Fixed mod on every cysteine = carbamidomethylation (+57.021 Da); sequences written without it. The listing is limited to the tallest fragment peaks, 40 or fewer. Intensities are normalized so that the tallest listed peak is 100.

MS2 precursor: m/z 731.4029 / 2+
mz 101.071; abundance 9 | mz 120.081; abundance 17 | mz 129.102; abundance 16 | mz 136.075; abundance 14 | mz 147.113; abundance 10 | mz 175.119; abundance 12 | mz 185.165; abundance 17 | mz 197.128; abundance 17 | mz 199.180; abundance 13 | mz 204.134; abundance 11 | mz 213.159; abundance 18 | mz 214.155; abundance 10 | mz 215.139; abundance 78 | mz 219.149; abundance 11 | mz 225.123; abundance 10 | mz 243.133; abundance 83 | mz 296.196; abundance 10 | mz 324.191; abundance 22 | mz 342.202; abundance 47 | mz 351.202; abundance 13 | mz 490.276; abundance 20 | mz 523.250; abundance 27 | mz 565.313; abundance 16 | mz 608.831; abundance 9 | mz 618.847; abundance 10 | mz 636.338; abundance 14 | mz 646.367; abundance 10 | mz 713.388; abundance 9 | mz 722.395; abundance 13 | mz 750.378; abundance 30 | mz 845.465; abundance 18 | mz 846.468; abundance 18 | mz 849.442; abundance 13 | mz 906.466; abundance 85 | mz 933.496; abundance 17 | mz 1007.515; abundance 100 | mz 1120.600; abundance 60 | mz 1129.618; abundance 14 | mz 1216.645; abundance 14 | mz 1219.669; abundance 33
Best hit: EIVLTGVNIGDFGK
Confidence in the match: 0.99
Modified residues: none
Calculated mass: 1460.7875 Da
Error: +2.6 ppm
Matched intensity: 74%
Precursor neutral mass: 1460.791 Da
Annotation: y1 147.11, y2 204.13, y3 351.20, y5 523.25, y6 636.34, y7 750.38, y8 849.44, y9 906.47, y10 1007.52, y11 1120.60, y12 1219.67, b2 243.13, b3 342.20, y1-H2O 129.10, b2-H2O 225.12, b3-H2O 324.19, a2 215.14, p-H2O++ 722.40, internal IV-CO 185.17, internal IV 213.16, Imm-F 120.08

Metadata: Digestion protease: trypsin. Run on Orbitrap Exploris 480, fragmented with HCD.